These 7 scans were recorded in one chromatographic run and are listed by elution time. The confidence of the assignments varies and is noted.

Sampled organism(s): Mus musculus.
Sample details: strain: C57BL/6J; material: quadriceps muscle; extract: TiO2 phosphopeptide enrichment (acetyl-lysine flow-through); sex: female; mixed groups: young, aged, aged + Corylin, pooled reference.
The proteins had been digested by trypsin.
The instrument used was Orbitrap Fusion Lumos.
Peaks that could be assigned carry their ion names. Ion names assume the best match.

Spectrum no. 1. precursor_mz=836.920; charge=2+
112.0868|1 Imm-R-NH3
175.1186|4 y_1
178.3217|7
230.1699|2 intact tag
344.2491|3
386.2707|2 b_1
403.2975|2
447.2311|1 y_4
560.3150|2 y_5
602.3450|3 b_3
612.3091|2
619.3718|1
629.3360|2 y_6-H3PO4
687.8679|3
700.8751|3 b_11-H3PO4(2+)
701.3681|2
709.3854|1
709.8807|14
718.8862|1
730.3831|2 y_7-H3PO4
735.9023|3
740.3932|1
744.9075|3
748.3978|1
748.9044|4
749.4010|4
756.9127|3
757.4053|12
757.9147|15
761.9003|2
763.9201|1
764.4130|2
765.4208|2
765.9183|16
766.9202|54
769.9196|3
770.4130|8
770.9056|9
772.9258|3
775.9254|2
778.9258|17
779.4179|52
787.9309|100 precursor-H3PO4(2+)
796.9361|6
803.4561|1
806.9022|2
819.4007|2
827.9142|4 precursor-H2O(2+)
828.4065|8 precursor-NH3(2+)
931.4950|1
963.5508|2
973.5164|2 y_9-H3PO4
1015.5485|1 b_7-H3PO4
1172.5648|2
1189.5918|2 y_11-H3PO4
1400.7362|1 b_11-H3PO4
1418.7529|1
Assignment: [TMT6plex]-RSESRTS[Phospho]LGSQR [50%]; else [TMT6plex]-RSES[Phospho]RTSLGSQR [40%]; else [TMT6plex]-RSESRT[Phospho]SLGSQR [10%]
Observed mass: 1671.825 Da

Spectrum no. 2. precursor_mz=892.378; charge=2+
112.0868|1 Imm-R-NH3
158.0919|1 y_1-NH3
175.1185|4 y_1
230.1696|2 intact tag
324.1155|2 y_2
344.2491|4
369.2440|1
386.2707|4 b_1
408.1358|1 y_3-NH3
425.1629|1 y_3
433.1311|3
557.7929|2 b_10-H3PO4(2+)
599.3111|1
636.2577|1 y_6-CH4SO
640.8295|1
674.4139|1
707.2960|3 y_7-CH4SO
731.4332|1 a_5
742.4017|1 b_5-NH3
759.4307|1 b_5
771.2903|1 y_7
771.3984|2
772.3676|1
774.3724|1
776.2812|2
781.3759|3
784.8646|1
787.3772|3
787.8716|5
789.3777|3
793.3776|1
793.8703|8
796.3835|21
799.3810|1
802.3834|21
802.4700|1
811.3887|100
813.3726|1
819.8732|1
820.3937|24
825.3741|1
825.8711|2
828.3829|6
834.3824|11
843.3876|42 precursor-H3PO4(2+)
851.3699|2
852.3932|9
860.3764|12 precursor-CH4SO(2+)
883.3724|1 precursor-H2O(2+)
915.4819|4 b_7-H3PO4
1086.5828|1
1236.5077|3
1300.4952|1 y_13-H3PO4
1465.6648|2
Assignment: [TMT6plex]-RASSQSS[Phospho]AGAM[Oxidation]TC[Methylthio]R [60%]; else [TMT6plex]-RASSQS[Phospho]SAGAM[Oxidation]TC[Methylthio]R [40%]
Observed mass: 1782.741 Da

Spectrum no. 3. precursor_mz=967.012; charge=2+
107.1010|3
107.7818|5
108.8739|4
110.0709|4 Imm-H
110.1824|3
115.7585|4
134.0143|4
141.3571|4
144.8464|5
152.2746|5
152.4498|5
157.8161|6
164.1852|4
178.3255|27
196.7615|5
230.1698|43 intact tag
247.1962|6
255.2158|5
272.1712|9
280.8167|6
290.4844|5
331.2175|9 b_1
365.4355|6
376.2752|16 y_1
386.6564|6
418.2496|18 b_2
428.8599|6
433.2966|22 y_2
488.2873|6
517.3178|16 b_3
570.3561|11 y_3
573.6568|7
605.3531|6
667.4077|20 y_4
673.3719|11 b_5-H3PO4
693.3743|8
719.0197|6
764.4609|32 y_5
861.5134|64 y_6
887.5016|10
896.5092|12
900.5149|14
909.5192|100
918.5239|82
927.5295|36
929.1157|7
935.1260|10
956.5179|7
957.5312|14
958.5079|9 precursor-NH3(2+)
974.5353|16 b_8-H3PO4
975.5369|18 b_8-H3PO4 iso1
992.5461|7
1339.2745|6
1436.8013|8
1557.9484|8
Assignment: [TMT6plex]-TSVS[Phospho]SVTTPPPHGK[TMT6plex] [40%]; else [TMT6plex]-TSVSS[Phospho]VTTPPPHGK[TMT6plex] [35%]; else [TMT6plex]-TSVSSVTT[Phospho]PPPHGK[TMT6plex] [20%]
Observed mass: 1932.009 Da

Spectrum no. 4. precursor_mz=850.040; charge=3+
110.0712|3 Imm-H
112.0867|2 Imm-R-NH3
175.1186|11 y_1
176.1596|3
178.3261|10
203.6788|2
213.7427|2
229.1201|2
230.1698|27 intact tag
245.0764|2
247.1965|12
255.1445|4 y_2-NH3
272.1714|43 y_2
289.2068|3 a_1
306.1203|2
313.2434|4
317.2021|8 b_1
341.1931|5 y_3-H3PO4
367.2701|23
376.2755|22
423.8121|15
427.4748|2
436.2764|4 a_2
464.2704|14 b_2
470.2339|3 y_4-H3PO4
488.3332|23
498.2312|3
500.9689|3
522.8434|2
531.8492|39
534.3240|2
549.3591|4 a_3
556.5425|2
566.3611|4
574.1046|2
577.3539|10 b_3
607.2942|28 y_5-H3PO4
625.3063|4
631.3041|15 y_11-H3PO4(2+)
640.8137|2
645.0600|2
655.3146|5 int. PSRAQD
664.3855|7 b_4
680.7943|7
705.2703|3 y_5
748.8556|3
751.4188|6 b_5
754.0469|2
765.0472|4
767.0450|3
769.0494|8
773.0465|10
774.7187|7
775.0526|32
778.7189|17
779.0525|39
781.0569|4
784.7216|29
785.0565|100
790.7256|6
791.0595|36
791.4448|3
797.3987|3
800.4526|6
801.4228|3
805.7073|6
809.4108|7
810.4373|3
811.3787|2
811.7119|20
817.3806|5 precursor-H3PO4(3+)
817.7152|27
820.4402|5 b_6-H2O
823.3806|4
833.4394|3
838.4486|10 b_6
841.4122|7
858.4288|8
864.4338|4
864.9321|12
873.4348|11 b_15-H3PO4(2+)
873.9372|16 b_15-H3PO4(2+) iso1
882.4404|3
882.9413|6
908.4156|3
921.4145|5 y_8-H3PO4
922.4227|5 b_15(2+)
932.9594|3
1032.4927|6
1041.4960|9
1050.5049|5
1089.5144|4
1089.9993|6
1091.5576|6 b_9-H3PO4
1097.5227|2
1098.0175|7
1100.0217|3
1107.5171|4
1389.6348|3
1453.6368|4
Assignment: [TMT6plex]-SFISSSPSS[Phospho]PSRAQDHES[Phospho]PR [75%]; else [TMT6plex]-SFISSSPS[Phospho]SPSRAQDHES[Phospho]PR [20%]
Observed mass: 2547.098 Da

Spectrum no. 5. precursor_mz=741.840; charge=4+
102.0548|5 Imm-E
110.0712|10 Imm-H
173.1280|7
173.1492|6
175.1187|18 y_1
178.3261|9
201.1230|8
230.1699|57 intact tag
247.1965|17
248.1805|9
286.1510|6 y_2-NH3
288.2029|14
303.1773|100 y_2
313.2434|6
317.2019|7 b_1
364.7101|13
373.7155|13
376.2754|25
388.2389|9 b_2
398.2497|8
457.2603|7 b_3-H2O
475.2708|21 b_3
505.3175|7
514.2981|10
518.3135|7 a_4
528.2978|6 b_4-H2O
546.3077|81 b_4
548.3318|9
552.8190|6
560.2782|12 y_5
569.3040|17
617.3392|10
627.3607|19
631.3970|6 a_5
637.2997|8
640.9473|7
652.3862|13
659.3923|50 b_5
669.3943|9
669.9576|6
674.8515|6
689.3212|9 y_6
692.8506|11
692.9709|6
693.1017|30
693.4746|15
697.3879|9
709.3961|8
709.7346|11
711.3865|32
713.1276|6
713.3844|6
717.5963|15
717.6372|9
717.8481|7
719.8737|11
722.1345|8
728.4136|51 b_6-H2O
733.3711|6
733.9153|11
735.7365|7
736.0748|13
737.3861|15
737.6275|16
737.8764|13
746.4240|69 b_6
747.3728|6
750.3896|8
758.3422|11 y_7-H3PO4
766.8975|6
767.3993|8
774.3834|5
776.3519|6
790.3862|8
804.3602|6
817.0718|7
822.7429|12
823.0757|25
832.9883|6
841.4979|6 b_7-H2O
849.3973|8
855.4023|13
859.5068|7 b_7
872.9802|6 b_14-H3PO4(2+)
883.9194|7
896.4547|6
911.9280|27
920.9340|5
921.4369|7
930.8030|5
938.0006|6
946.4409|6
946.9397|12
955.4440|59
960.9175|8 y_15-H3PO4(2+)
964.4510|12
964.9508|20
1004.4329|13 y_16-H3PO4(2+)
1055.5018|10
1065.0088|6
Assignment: [TMT6plex]-SASALSISGGEEK[TMT6plex]S[Phospho]EHS[Phospho]EAADQR [55%]; else [TMT6plex]-SASALSIS[Phospho]GGEEK[TMT6plex]S[Phospho]EHSEAADQR [30%]; else [TMT6plex]-SASALSIS[Phospho]GGEEK[TMT6plex]SEHS[Phospho]EAADQR [10%]
Observed mass: 2963.331 Da

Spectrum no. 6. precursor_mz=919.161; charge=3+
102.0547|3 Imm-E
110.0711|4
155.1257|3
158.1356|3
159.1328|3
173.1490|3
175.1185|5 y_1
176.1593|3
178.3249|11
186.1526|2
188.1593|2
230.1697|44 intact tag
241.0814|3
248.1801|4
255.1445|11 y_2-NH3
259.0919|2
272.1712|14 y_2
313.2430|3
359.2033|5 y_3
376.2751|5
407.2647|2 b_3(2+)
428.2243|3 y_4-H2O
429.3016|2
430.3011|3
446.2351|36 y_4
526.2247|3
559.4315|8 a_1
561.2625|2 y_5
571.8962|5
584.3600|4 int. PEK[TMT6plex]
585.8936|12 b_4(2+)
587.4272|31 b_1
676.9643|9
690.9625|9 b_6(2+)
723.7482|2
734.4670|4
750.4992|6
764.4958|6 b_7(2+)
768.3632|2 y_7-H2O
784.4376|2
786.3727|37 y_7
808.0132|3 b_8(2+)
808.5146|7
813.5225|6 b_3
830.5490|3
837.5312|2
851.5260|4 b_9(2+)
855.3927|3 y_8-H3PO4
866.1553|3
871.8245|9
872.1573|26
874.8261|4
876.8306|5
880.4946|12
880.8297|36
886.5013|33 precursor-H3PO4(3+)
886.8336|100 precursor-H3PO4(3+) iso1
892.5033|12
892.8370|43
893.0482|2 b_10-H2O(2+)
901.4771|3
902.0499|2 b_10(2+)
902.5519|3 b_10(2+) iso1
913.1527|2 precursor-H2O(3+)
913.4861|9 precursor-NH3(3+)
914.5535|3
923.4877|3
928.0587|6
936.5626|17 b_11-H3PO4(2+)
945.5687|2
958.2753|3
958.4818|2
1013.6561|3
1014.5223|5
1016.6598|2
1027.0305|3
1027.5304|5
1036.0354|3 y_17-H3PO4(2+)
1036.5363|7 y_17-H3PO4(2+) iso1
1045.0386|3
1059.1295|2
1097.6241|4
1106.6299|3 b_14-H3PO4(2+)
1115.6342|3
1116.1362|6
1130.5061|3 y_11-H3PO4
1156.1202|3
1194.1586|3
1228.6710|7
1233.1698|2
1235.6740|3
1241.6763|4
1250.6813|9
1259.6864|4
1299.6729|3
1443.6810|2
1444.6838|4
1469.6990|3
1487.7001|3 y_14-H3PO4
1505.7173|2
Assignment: [TMT6plex]-K[TMT6plex]PEK[TMT6plex]PLFSSTS[Phospho]PQDSSPR [98%]
Modified residues: a TMT 6/10/11-plex tag on the N-terminus, a TMT 6/10/11-plex tag on K1, a TMT 6/10/11-plex tag on K4 and phosphorylation on S11 | Cleavages seen: 14 of 17 | Observed mass: 2754.461 Da

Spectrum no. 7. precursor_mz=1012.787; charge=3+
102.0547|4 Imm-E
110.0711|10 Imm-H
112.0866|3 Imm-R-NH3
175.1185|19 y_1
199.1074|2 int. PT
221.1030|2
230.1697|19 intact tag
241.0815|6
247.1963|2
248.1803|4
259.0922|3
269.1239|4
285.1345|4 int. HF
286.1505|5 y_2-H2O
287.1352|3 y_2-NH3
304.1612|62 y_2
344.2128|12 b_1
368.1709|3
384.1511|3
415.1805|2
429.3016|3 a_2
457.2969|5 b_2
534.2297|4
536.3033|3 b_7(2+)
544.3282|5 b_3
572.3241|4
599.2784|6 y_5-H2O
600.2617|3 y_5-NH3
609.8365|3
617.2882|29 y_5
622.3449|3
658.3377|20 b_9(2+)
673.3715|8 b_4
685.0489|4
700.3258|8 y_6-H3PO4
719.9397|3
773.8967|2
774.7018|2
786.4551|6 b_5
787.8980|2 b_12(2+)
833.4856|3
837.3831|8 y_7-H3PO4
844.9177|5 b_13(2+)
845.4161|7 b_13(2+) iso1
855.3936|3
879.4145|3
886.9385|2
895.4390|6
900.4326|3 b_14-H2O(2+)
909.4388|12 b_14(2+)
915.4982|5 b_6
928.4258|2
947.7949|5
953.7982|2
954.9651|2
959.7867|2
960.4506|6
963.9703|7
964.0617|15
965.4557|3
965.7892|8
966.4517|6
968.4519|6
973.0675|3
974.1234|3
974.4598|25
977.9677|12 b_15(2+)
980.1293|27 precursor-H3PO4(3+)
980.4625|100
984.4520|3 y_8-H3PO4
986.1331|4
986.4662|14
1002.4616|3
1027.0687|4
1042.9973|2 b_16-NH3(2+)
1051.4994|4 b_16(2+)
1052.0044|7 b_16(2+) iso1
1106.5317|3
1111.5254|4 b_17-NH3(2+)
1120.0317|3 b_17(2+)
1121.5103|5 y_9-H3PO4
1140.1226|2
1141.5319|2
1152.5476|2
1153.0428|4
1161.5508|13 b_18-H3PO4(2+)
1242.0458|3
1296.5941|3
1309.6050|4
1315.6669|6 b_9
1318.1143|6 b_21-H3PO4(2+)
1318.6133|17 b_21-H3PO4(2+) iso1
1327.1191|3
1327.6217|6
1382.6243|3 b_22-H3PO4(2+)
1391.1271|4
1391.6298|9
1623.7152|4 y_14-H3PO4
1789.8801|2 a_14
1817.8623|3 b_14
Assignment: [TMT6plex]-NLSELEREDSTANEHFHT[Phospho]PTDER [99%]
Modified residues: a TMT 6/10/11-plex tag on the N-terminus and phosphorylation on T18 | Cleavages seen: 17 of 22 | Observed mass: 3035.339 Da